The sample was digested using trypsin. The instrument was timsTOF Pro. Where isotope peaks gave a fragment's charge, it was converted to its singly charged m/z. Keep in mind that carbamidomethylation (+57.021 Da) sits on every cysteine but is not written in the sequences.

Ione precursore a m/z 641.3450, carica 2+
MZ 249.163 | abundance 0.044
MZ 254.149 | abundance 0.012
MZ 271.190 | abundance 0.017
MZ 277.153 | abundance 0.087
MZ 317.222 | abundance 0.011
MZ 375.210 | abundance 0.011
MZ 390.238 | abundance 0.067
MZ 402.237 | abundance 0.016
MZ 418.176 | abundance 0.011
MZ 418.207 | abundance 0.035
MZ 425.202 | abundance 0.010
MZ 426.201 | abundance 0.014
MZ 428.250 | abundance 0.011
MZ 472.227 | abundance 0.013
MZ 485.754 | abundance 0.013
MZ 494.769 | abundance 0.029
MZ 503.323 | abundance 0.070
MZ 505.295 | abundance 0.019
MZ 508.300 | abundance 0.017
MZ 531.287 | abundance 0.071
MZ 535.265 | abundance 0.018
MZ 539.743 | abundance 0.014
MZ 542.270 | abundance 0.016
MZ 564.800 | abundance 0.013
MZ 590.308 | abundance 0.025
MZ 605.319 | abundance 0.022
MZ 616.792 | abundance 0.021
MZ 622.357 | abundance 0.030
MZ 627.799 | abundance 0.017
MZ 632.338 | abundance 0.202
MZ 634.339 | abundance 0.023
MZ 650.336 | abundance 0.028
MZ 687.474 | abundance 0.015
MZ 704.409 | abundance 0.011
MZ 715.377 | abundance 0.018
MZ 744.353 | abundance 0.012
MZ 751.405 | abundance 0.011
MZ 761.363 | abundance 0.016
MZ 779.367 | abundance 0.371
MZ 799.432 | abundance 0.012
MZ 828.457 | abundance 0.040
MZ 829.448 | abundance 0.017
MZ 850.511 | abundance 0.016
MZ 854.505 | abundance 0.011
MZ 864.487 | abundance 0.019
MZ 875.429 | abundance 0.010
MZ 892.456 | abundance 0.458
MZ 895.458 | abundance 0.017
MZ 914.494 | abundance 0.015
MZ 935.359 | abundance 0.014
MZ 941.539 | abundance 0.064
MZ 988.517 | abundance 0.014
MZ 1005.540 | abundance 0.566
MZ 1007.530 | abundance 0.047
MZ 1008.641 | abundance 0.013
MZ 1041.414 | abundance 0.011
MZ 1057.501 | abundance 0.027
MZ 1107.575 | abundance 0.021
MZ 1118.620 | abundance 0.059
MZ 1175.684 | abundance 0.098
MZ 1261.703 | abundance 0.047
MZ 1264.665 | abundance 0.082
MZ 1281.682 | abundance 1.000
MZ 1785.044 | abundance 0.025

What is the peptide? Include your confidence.
YIILM(+15.99)TLQDR [99%]

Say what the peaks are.
m/z 418.207: y3
m/z 531.287: y4
m/z 632.338: y5
m/z 779.367: y6
m/z 892.456: y7
m/z 1005.540: y8
m/z 1118.620: y9
m/z 277.153: b2
m/z 390.238: b3
m/z 503.323: b4
m/z 751.405: b6
m/z 864.487: b7
m/z 1107.575: b9
m/z 715.377: y6-CH4SO
m/z 761.363: y6-H2O
m/z 828.457: y7-CH4SO
m/z 875.429: y7-NH3
m/z 941.539: y8-CH4SO
m/z 988.517: y8-NH3
m/z 249.163: a2
m/z 1281.682: precursor

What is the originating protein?
NADP-dependent malic enzyme, mitochondrial (Me3, Q8BMF3), residues 107 to 116.